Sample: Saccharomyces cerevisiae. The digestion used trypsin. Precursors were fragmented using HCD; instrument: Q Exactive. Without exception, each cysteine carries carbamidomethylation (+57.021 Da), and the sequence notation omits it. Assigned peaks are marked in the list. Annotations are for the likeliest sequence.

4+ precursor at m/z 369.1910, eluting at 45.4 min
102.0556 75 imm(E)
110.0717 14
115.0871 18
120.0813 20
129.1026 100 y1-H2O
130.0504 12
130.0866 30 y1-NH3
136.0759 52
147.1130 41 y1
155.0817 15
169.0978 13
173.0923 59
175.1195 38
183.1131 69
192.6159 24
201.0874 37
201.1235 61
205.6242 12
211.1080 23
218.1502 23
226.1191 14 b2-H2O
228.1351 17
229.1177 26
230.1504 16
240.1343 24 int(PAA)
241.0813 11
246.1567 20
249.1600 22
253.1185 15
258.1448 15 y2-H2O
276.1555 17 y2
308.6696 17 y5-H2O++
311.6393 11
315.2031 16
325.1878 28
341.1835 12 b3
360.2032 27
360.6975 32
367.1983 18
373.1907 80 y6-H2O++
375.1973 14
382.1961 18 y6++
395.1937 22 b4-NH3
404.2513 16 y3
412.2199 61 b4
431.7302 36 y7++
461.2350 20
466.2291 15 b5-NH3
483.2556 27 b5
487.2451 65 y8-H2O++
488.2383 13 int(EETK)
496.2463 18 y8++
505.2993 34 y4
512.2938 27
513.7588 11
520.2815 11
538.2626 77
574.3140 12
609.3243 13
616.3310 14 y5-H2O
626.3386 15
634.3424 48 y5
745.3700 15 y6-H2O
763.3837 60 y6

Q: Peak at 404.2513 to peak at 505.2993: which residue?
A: Between the peaks lies a gap of 101.0480, matching threonine (T), for which the residue mass is 101.0477.

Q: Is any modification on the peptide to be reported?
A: No.

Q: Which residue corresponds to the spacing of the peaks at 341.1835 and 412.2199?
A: Spacing 71.0364 -> alanine (A), residue mass 71.0371.

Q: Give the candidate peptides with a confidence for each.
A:
1. DKPAAEVEETKEK [confident]